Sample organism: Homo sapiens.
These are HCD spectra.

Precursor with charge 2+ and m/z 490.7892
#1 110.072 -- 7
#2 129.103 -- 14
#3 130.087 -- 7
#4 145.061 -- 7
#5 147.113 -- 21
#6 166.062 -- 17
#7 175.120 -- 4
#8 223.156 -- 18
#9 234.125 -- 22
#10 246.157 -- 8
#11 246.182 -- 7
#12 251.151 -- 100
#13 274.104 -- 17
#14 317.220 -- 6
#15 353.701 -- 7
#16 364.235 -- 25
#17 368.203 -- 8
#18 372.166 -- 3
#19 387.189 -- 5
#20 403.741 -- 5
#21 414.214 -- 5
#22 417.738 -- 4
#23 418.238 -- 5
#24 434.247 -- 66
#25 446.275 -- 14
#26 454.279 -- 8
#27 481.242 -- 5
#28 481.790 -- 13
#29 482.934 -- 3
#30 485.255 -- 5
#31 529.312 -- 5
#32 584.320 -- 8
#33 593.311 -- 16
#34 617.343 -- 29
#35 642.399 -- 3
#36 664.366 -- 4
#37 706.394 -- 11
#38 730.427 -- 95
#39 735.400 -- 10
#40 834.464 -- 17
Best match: LHIYHAVK 0.99
Molecular formula: C47H73N13O10
Error: +3.6 ppm
Intensity explained: 72%
Cleavages seen: 7 of 7
Protein: Glutamate--cysteine ligase catalytic subunit (GCLC, P48506)
Organism: Homo sapiens
Observed mass: 979.564 Da
What each peak is:
#1 110.072 -- 7 (immonium H)
#2 129.103 -- 14 (y1-H2O)
#3 130.087 -- 7 (y1-NH3)
#4 145.061 -- 7 (unassigned)
#5 147.113 -- 21 (y1)
#6 166.062 -- 17 (unassigned)
#7 175.120 -- 4 (unassigned)
#8 223.156 -- 18 (a2)
#9 234.125 -- 22 (unassigned)
#10 246.157 -- 8 (unassigned)
#11 246.182 -- 7 (y2)
#12 251.151 -- 100 (b2)
#13 274.104 -- 17 (unassigned)
#14 317.220 -- 6 (y3)
#15 353.701 -- 7 (unassigned)
#16 364.235 -- 25 (b3)
#17 368.203 -- 8 (b6^2)
#18 372.166 -- 3 (internal YHA)
#19 387.189 -- 5 (unassigned)
#20 403.741 -- 5 (unassigned)
#21 414.214 -- 5 (internal HIY)
#22 417.738 -- 4 (b7^2)
#23 418.238 -- 5 (unassigned)
#24 434.247 -- 66 (y7^2)
#25 446.275 -- 14 (unassigned)
#26 454.279 -- 8 (y4)
#27 481.242 -- 5 (unassigned)
#28 481.790 -- 13 (unassigned)
#29 482.934 -- 3 (unassigned)
#30 485.255 -- 5 (internal IYHA)
#31 529.312 -- 5 (unassigned)
#32 584.320 -- 8 (unassigned)
#33 593.311 -- 16 (unassigned)
#34 617.343 -- 29 (y5)
#35 642.399 -- 3 (unassigned)
#36 664.366 -- 4 (b5)
#37 706.394 -- 11 (unassigned)
#38 730.427 -- 95 (y6)
#39 735.400 -- 10 (b6)
#40 834.464 -- 17 (b7)
Likely also present: SGELM(ox)TVAR, 2+, precursor 490.25. Ions: b2 145.061, y1 175.120, y2 246.157, b3 274.104, b4 387.189, y4 446.275, y5 593.311, y6 706.394